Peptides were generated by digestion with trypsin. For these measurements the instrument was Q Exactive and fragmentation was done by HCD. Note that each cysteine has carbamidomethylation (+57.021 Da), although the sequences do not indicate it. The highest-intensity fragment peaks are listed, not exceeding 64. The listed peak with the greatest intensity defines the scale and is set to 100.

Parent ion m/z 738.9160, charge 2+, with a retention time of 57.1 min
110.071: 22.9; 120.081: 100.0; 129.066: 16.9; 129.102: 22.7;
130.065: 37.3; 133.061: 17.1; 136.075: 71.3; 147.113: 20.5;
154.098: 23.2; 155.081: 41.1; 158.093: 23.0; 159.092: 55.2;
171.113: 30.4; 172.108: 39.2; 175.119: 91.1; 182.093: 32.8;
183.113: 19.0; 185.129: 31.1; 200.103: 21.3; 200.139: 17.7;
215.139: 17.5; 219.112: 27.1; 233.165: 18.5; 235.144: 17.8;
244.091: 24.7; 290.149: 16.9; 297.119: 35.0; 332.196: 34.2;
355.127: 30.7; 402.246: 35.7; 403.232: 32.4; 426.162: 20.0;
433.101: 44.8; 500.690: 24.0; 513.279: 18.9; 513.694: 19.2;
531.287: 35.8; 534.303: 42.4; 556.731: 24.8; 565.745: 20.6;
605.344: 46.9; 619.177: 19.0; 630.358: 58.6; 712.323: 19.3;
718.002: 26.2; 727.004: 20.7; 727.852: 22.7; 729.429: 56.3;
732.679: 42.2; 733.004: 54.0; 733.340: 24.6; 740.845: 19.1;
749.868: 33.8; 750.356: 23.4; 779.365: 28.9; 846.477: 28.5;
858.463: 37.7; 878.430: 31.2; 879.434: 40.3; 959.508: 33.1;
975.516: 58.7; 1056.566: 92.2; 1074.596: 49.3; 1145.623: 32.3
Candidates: {"LAFAVEQLAPYVR": "99%"}
Mods: none; Molecular formula: C70H109N17O18; Theoretical neutral mass: 1475.8136 Da; Backbone bonds with an ion: 8 of 12; Neutral mass: 1475.817 Da
Fragment matches: y1+ 175.119, y4+ 534.303, y5+ 605.344, y7+ 846.477, y8+ 975.516, y9+ 1074.596, y10+ 1145.623, b2+ 185.129, b3+ 332.196, b4+ 403.232, y1-NH3+ 158.093, y9-H2O+ 1056.566, int(AFA) 290.149, immonium F 120.081, immonium Y 136.075